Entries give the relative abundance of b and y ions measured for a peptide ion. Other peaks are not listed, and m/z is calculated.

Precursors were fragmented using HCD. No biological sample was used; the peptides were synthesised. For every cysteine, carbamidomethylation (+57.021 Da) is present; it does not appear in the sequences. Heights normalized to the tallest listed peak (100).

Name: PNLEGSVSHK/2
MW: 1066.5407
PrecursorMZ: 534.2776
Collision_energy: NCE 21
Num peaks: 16
147.113 15 y(1)
212.103 94 b(2)
284.172 6 y(2)
325.187 56 b(3)
371.204 15 y(3)
454.230 44 b(4)
461.225 10 b(9) 2+
485.751 35 y(9) 2+
557.304 10 y(5)
614.326 77 y(6)
697.352 6 b(7)
743.368 73 y(7)
784.384 4 b(8)
856.452 100 y(8)
921.442 19 b(9)
970.495 33 y(9)

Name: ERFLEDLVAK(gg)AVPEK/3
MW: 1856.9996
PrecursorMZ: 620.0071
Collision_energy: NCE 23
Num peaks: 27
147.113 7 y(1)
276.155 3 y(2)
286.151 1 b(2)
373.208 100 y(3)
393.229 9 y(6) 2+
428.748 40 y(7) 2+
452.232 14 b(7) 2+
472.277 24 y(4)
478.282 16 y(8) 2+
501.766 20 b(8) 2+
534.824 12 y(9) 2+
537.285 7 b(9) 2+
543.314 30 y(5)
546.303 2 b(4)
592.338 3 y(10) 2+
658.354 16 b(10) 2+
675.346 5 b(5)
693.872 26 b(11) 2+
743.407 84 b(12) 2+
785.452 21 y(6)
790.373 26 b(6)
791.933 3 b(13) 2+
856.489 64 y(7)
903.457 53 b(7)
955.557 10 y(8)
1002.525 49 b(8)
1073.563 25 b(9)

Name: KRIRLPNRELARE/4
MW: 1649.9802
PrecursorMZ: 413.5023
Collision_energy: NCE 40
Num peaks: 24
148.060 10 y(1)
277.698 32 b(4) 2+
285.203 7 b(2)
304.162 9 y(2)
328.846 5 y(8) 3+
334.240 4 b(5) 2+
345.561 12 b(8) 3+
375.199 64 y(3)
382.766 6 b(6) 2+
387.217 5 y(6) 2+
388.576 21 b(9) 3+
398.287 8 b(3)
418.574 3 y(10) 3+
426.270 8 b(10) 3+
439.788 38 b(7) 2+
444.238 14 y(7) 2+
449.949 12 b(11) 3+
456.269 18 y(11) 3+
488.283 69 y(4)
492.765 100 y(8) 2+
549.307 17 y(9) 2+
617.325 22 y(5)
638.902 1 b(10) 2+
674.420 4 b(11) 2+